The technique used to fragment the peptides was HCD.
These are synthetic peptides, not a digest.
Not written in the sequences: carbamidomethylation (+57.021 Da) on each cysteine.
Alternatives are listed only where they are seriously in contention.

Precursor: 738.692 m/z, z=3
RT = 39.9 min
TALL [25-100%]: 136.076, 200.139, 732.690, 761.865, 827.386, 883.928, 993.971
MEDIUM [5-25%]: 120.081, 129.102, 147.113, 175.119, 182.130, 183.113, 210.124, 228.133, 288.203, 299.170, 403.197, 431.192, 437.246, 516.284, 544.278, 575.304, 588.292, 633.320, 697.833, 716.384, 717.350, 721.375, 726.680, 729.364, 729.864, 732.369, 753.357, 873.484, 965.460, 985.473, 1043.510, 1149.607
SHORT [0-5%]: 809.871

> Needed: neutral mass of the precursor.
The expression (m/z − 1.00728) × 3 evaluates to 2213.054 Da.

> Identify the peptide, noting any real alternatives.
QVGYIMQEYNDTLQRAER
Assignment confidence: 0.99

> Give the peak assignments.
175.119 -> y1, 873.484 -> y7, 437.246 -> y7^2, 633.320 -> y10^2, 697.833 -> y11^2, 761.865 -> y12^2, 827.386 -> y13^2, 883.928 -> y14^2, 965.460 -> y15^2, 993.971 -> y16^2, 1043.510 -> y17^2, 228.133 -> b2, 753.357 -> y12-17^2, 210.124 -> b2-18, 431.192 -> b4-17, 544.278 -> b5-17, 200.139 -> a2, 732.690 -> prec-18^3, 136.076 -> imm Y

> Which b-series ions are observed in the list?
b2.